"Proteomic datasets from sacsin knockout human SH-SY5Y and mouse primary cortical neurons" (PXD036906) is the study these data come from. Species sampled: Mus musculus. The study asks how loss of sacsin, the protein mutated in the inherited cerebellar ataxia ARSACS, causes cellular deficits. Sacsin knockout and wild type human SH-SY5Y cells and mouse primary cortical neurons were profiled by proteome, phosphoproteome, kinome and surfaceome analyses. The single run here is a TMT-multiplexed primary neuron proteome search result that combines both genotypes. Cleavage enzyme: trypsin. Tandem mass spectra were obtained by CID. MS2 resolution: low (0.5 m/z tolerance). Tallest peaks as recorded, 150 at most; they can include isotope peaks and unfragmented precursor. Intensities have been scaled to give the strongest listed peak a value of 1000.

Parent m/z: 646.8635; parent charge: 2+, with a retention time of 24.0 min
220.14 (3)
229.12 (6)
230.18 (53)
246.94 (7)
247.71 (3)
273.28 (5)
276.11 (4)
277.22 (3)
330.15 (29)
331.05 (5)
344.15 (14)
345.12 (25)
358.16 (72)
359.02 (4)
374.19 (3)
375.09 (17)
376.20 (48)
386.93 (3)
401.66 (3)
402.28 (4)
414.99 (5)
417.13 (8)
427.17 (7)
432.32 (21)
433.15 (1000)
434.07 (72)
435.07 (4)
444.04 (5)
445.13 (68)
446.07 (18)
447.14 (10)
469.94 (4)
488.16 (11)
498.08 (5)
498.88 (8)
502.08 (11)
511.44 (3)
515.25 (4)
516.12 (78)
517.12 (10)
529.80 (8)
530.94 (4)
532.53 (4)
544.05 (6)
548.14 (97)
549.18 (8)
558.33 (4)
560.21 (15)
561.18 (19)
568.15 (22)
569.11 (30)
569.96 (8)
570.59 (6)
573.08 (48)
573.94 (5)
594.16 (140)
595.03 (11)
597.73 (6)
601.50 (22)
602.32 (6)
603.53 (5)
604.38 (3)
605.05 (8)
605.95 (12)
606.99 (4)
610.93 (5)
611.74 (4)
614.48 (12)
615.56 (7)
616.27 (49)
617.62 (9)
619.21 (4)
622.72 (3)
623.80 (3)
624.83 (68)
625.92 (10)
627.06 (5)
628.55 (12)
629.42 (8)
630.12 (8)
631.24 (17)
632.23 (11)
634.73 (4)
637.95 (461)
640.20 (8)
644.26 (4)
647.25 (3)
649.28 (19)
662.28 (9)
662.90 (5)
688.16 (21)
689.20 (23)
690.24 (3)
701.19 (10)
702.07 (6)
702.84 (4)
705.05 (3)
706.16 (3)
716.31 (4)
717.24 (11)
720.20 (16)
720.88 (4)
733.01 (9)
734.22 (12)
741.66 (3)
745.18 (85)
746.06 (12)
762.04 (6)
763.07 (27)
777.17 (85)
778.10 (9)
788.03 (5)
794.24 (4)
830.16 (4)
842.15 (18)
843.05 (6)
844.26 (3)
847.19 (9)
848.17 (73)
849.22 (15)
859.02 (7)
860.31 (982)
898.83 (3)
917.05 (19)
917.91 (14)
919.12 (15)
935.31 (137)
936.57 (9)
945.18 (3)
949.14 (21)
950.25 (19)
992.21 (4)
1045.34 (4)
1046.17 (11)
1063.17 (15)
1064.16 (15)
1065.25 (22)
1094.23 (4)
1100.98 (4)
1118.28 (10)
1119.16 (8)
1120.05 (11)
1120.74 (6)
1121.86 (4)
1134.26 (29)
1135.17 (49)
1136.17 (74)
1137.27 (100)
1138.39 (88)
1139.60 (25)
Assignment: (tmt)-QSAGATN(deam)GK(tmt) (99%)
Modified residues: a TMT 6/10/11-plex tag on the N-terminus, deamidation on N7 and a TMT 6/10/11-plex tag on K9
Elemental formula: C48[13C]8H95N13[15N]2O19
Monoisotopic mass: 1291.7138 Da
Error: -1.0 ppm
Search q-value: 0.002
Measured neutral mass: 1291.712 Da
Residues the ladder does not order: A5-T6
Explained peaks: a1 330.15, y1 376.20, y2 433.15, y2 13C 434.07, b2 445.13, b2 13C 446.07, b3 516.12, b3 13C 517.12, y3 548.14, y3 13C 549.18, b4 573.08, b4 13C 573.94, a5 616.27, precursor-H2O 2+ 637.95, b6 745.18, b6 13C 746.06, y6 777.17, y6 13C 778.10, y7 848.17, y7 13C 849.22, b7 860.31, y8 935.31